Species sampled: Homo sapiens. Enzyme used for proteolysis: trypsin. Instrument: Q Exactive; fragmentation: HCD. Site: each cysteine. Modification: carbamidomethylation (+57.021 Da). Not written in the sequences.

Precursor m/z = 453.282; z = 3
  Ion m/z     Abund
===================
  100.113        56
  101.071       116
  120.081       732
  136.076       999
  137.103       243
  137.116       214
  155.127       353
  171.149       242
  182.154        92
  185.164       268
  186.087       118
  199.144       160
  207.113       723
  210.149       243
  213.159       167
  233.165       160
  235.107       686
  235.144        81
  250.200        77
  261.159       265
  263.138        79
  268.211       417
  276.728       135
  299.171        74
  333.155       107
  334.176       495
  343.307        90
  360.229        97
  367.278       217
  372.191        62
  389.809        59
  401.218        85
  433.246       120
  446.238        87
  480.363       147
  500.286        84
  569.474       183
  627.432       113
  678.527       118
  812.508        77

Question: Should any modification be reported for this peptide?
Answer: Yes. To report: a heavy SILAC label on K12.

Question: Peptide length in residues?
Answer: 12 residues in total.

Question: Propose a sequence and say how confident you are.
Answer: AYVVLGQFLVLK[Label:13C(6)15N(2)]
Match confidence: 0.99

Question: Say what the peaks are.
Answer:
* 101.071 = immonium Q
* 120.081 = immonium F
* 136.076 = immonium Y
* 137.116 = y_1-H2O
* 155.127 = y_1
* 171.149 = VV-CO internal
* 185.164 = VL-CO internal
* 186.087 = GQ internal
* 199.144 = VV internal
* 207.113 = a_2
* 213.159 = VL internal
* 233.165 = FL-CO internal
* 235.107 = b_2
* 235.144 = YV-CO internal
* 250.200 = y_2-H2O
* 261.159 = FL internal
* 263.138 = YV internal
* 268.211 = y_2
* 299.171 = LGQ internal
* 333.155 = GQF internal
* 334.176 = b_3
* 360.229 = FLV internal
* 367.278 = y_3
* 433.246 = b_4
* 446.238 = LGQF internal
* 480.363 = y_4
* 627.432 = y_5
* 812.508 = y_7

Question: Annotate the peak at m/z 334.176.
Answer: m/z 334.176 = b_3; the first 3 residues (AYV), charge 1+.

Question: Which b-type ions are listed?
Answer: b2, b3 and b4.

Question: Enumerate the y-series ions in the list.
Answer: y1, y2, y3, y4, y5 and y7.